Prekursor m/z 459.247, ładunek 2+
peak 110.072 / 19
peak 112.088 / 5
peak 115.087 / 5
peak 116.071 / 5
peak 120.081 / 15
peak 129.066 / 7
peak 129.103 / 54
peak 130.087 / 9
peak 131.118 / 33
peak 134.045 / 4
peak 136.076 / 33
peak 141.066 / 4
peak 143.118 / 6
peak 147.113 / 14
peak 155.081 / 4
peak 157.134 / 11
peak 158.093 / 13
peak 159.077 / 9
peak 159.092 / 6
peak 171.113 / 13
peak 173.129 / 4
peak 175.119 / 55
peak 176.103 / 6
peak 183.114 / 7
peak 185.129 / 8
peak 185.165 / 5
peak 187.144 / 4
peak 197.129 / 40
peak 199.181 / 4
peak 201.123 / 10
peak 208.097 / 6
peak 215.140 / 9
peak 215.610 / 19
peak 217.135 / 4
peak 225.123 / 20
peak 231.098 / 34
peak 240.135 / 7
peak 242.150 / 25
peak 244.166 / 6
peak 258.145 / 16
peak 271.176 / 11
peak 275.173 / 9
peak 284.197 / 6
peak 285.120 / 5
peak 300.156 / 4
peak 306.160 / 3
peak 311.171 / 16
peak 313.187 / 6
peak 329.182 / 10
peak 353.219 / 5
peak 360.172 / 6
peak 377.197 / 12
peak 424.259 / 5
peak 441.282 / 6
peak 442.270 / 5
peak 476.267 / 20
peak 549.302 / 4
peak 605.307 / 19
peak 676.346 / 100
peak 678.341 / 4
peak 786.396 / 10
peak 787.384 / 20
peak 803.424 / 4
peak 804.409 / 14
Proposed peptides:
* LQAEVAMR	0.99
Modified residues: none
Monoisotopic mass: 916.4800 Da
Share of listed intensity explained: 39%
Backbone bonds with an ion: 7 of 7
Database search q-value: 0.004
Protein match: Phosphoribulokinase/uridine kinase domain-containing protein (LOC100840924, I1HQF4)
Residues: 356-363
Organism: Brachypodium distachyon
Measured neutral mass: 916.479 Da
Residues whose order the peaks leave open: none
Interpreted peaks:
676.346	y6
175.119	y1
242.150	b2
476.267	y4
225.123	b2-NH3
787.384	y7-NH3
605.307	y5
804.409	y7
158.093	y1-NH3
377.197	y3
786.396	y7-H2O
360.172	y3-NH3
313.187	b3
112.088	immonium R-NH3
300.156	AEV internal
306.160	y2

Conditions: Taxon: Brachypodium distachyon. Proteolytic enzyme: trypsin. The instrument in this experiment was Q Exactive HF. Multiply charged fragments may be listed at their singly charged m/z, since the data were charge-deconvoluted.